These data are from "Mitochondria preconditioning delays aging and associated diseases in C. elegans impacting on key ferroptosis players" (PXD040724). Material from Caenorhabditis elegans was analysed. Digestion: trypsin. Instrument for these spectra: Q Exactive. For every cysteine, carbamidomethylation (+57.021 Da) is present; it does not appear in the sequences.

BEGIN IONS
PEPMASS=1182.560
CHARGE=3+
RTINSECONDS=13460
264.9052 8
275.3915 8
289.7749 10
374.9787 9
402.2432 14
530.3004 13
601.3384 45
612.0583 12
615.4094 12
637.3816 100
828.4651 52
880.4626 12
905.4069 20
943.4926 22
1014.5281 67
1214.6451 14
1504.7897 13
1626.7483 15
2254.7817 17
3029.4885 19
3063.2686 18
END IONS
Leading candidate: CFNPAMAIGGSSPAWTFMYIESLADGAVAQGLGR
P(correct): 0.60
Precursor neutral mass: 3544.658 Da
Ion assignments:
402.2432,y(4)
530.3004,y(5)
601.3384,y(6)
828.4651,y(9)
943.4926,y(10)
1014.5281,y(11)
1214.6451,y(13)